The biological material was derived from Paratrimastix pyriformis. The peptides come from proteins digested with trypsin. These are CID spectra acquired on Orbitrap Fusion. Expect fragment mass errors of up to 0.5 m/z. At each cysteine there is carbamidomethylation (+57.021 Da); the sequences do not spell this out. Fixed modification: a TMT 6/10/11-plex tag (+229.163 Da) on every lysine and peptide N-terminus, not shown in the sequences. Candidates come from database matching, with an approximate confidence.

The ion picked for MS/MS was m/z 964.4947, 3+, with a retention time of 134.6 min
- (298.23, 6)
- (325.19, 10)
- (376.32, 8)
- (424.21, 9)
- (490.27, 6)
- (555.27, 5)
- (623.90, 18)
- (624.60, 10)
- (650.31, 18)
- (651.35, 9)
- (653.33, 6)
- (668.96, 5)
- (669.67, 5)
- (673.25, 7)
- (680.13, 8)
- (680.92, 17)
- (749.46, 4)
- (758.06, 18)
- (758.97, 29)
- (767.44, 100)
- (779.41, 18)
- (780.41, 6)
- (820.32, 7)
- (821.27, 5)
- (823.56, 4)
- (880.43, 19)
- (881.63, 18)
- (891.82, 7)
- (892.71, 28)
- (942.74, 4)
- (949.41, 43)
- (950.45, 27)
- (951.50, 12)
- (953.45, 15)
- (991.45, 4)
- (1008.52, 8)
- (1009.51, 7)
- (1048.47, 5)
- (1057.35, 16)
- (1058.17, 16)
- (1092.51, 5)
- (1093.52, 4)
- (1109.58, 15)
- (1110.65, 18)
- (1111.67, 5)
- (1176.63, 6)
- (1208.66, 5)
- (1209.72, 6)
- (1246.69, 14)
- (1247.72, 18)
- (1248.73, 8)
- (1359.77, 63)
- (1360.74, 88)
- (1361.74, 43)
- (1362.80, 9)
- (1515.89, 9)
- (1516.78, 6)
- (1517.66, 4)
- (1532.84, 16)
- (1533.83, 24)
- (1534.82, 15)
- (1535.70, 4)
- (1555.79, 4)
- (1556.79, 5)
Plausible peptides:
* EGWAFEPEAIPVQVTQTECNK, very strong
Calculated monoisotopic mass: 2890.4577 Da | Precursor error: +1.6 ppm | Protein: Nodal modulator 3 (PAPYR_3891, A0ABQ8UQM5) | Protein positions: 96-116 | Taxon: Paratrimastix pyriformis | Measured neutral mass: 2890.462 Da | Residues whose order the peaks leave open: E1-A4, P7-A9, P11-V12
Ions assigned:
  1359.77 b10
  949.41 b6
  950.45 b6 iso1
  880.43 y5
  779.41 y4
  650.31 y3
  758.06 y11-H2O²⁺
  623.90 b9²⁺
  1057.35 b17²⁺
  1532.84 y11
  1109.58 y7
  1246.69 b9
  651.35 y3 iso1
  1008.52 y6
  376.32 y1
  820.32 b5
  673.25 b4
  490.27 y2
  780.41 y4 iso1
  1556.79 b12 iso1
  1208.66 y8
  1092.51 y7-NH3
  668.96 y9²⁺
  555.27 y7²⁺
  1555.79 b12
  823.56 y12²⁺
  942.74 b15²⁺
  1093.52 y7-NH3 iso1
  991.45 y6-NH3